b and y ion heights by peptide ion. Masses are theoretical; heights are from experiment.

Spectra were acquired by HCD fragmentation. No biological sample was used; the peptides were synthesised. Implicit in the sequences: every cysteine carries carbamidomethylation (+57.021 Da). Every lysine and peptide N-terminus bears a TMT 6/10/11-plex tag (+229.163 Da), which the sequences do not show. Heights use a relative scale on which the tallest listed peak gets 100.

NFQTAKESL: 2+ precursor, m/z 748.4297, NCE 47
132.102 2 y1
219.134 1 y2
344.213 100 b1
491.282 37 b2
574.845 2 b6++
619.340 41 b3
705.434 9 y4
720.388 18 b4
776.472 6 y5
791.425 11 b5
877.519 4 y6
1005.578 1 y7
1152.646 1 y8

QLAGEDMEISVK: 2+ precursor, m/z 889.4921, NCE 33
358.229 93 b1
376.276 100 y1
471.313 56 b2
475.344 24 y2
542.350 37 b3
562.376 54 y3
675.460 30 y4
728.414 31 b5
804.503 10 y5
843.441 66 b6
935.543 48 y6
974.481 9 b7
1050.570 23 y7
1103.524 56 b8
1216.608 32 b9
1236.634 40 y9
1303.640 10 b10
1307.671 36 y10
1420.755 31 y11

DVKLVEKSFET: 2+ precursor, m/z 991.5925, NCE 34
345.197 71 b1
444.266 15 b2
571.863 8 b6++
750.492 34 b7++
769.963 17 y9++
794.008 35 b8++
801.523 29 b3
819.498 97 y10++
840.466 32 y5
867.542 35 b9++
914.608 33 b4
932.063 100 b10++
1013.676 19 b5
1068.578 20 y7
1142.719 28 b6
1181.661 16 y8

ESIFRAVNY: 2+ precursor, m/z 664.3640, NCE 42
182.081 8 y1
296.124 7 y2
359.213 28 b1
431.753 31 b5++
446.245 53 b2
467.271 7 b6++
516.806 7 b7++
559.329 100 b3
573.827 5 b8++
622.331 6 y5
706.397 41 b4
769.399 8 y6
882.483 4 y7
969.515 29 y8

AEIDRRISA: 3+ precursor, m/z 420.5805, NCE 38
177.087 25 y2
301.207 39 b1
301.690 80 y5++
359.204 2 y6++
407.735 12 b5++
415.746 19 y7++
430.250 100 b2
446.272 8 y4
480.267 12 y8++
485.785 6 b6++
542.327 3 b7++
543.334 12 b3
602.373 2 y5
658.361 26 b4
814.462 3 b5

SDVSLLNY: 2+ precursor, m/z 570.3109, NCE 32
182.081 13 y1
296.124 12 y2
432.229 7 b2
531.298 10 b3
618.330 52 b4
731.414 100 b5
844.498 41 b6
958.541 9 b7

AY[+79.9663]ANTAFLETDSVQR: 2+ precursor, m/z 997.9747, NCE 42
175.119 51 y1
301.207 44 b1
303.178 12 y2
402.246 6 y3
489.278 100 y4
544.237 25 b2
604.305 7 y5
615.274 11 b3
705.353 18 y6
729.317 23 b4
830.365 10 b5
834.395 6 y7
901.402 14 b6
947.479 6 y8
1048.470 17 b7
1094.548 8 y9
1161.554 3 b8
1165.585 6 y10
1266.632 6 y11
1380.675 4 y12
1451.713 2 y13

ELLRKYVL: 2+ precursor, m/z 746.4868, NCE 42
231.170 13 y2
359.213 100 b1
371.245 3 b4++
454.300 9 y5++
472.297 64 b2
510.842 12 y6++
549.874 18 b5++
567.384 32 y7++
585.381 42 b3
631.405 26 b6++
680.939 16 b7++
741.482 42 b4
751.492 29 y4
907.593 8 y5
1020.677 10 y6
1133.761 12 y7

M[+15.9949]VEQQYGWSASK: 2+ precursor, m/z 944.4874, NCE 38
376.276 82 y1
377.206 51 b1
463.308 89 y2
476.274 13 b2
534.345 63 y3
605.317 15 b3
621.377 100 y4
733.375 9 b4
807.456 31 y5
861.434 11 b5
864.478 80 y6
1024.497 3 b6
1027.541 50 y7
1081.519 4 b7
1155.600 16 y8
1267.598 6 b8
1283.658 13 y9
1412.701 11 y10
1511.769 9 y11

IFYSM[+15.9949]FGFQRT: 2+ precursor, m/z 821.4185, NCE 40
276.167 9 y2
343.254 100 b1
404.225 6 y3
490.323 54 b2
551.294 4 y4
608.315 9 y5
650.295 1 y10++
653.386 26 b3
740.418 28 b4
755.383 12 y6
887.453 5 b5
1034.522 1 b6
1091.543 2 b7

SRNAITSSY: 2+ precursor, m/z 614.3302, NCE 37
182.081 100 y1
269.113 95 y2
317.202 5 b1
329.695 58 b4++
356.145 9 y3
386.237 45 b5++
436.761 66 b6++
457.193 6 y4
473.303 14 b2
480.277 78 b7++
523.793 73 b8++
587.346 11 b3
658.383 27 b4
771.467 36 b5
872.515 22 b6
911.458 8 y8
959.547 17 b7
1046.579 9 b8

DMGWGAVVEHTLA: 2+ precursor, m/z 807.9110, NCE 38
345.197 20 b1
441.246 6 y4
476.238 12 b2
533.259 14 b3
656.321 9 b10++
706.845 4 b11++
719.338 16 b4
776.360 45 b5
847.397 100 b6
946.465 70 b7
1045.534 29 b8
1174.576 36 b9

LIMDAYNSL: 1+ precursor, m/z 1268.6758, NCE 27
333.177 1 y3
343.254 27 b1
456.338 42 b2
496.240 1 y4
587.379 31 b3
702.406 100 b4
773.443 60 b5
813.345 2 y7
926.429 3 y8
936.506 59 b6
1050.549 44 b7
1137.581 31 b8